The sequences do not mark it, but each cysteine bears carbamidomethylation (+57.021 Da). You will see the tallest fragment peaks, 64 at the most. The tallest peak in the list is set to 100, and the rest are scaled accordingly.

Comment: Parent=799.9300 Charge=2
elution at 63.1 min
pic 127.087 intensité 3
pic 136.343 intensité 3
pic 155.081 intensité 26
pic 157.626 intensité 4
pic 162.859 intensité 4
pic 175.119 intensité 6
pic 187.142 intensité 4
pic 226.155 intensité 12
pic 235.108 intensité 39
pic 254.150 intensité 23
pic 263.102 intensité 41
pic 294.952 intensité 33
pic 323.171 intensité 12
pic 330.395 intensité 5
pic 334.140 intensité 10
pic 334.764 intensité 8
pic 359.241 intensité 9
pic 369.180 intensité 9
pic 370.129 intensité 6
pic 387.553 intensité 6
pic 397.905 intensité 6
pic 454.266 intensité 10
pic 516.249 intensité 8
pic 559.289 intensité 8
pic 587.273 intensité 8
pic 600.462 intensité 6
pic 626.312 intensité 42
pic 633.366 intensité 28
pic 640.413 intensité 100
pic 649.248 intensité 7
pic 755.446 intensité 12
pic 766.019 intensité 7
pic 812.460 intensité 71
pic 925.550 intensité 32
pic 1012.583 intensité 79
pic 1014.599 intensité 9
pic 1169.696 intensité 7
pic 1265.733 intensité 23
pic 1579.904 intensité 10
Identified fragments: 175.119 (y1 +R) | 359.241 (y3 +AL) | 640.413 (y6 +PAL) | 755.446 (y7 +D) | 812.460 (y8 +G) | 925.550 (y9 +L) | 1012.583 (y10 +S) | 1265.733 (y13 +PGV) | 633.366 (y13(2+)) | 263.102 (b2 +DF) | 334.140 (b3 +A) | 587.273 (b6 +PGV) | 454.266 (y9-18(2+)) | 235.108 (a2) | 559.289 (a6) | 127.087 (int PG-28) | 155.081 (int PG) | 254.150 (int PGV)
Call: DFAPGVSLGDPALALR
Conf.: 99%
Also possible: none in contention
PTMs: none
Formula: C72H115N19O22
Monoisotopic mass: 1597.8464 Da
Precursor error: -0.6 ppm
Cleavages seen: 9 of 15
From protein: Fer3-like protein (FERD3L, Q96RJ6)
Residues: 32-47
Observed mass: 1597.845 Da
Order not fixed by the main ion series: D1-F2, P4-V6, P11-L13, A14-L15

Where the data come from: Organism of origin: Homo sapiens. Frag. method: HCD.